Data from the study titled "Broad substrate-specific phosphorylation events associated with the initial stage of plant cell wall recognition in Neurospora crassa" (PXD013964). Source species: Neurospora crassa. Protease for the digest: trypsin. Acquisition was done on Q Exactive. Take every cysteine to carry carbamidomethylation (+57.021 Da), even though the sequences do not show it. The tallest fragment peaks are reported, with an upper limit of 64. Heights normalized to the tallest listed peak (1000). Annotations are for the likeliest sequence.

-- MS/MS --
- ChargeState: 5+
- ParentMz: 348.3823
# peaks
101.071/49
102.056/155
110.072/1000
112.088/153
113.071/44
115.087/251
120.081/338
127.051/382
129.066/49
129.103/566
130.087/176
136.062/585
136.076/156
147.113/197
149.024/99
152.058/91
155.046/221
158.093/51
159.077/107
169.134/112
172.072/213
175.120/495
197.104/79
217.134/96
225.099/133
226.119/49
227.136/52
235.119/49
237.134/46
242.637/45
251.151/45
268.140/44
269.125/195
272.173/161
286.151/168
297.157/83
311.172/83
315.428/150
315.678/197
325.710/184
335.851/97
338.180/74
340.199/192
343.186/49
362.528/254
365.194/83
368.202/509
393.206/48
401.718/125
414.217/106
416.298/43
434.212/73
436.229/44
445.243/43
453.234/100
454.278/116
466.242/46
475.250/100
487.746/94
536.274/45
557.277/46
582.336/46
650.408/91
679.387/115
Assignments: [(147.113, "y(1) +K"), (454.278, "y(4) +AHV"), (582.336, "y(5) +Q"), (679.387, "y(6) +P"), (340.199, "y(6)++"), (227.136, "y(6)+++"), (172.072, "b(2) +GN"), (269.125, "b(3) +P"), (129.103, "y(1)-H2O"), (130.087, "y(1)-NH3"), (155.046, "b(2)-NH3"), (297.157, "internal-PQA"), (338.180, "internal-SHL"), (434.212, "internal-HPQA"), (436.229, "internal-QAHV"), (101.071, "imm(Q)"), (110.072, "imm(H)")]
Assignment: GNPTGASHLSHPQAHVK
Confidence: 90%
Chemical formula: C74H116N26O23
Theoretical neutral mass: 1736.8707 Da
Precursor error: +2.6 ppm
Intensity explained: 34%
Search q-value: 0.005
Protein's organism: Neurospora crassa
Neutral mass: 1736.875 Da
Residues whose order the peaks leave open: G1-N2, T4-H11, A14-V16